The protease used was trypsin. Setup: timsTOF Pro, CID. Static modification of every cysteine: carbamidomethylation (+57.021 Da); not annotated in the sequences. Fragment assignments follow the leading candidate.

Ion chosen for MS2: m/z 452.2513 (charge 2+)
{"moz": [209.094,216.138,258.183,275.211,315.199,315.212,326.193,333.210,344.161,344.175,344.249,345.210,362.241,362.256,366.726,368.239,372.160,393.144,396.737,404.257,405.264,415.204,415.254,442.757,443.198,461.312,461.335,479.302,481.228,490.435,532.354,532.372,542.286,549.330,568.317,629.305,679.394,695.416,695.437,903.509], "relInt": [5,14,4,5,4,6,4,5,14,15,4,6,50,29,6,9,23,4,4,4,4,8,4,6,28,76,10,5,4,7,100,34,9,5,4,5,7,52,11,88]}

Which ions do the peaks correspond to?
y2+: 275.211
y3+: 362.241
y4+: 461.312
y5+: 532.354
y6+: 695.416
y7++: 396.737
b2+: 209.094
b3+: 372.160
b4+: 443.198
b6+: 629.305
y2-NH3+: 258.183
a3+: 344.161
a4+: 415.204
precursor+: 903.509
internal SK: 216.138

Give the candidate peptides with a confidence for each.
[Gln->pyro-Glu]-QPYAVSKK, probability 0.99

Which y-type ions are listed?
y2, y3, y4, y5, y6 and y7.

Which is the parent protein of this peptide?
Large ribosomal subunit protein uL4y (RPL4D, P49691), residues 56 to 63; the same sequence is also encoded elsewhere (other genes: 6).

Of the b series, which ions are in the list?
b2, b3, b4 and b6.

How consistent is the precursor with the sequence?
The error is +2.1 ppm relative to the theoretical m/z of 452.2504.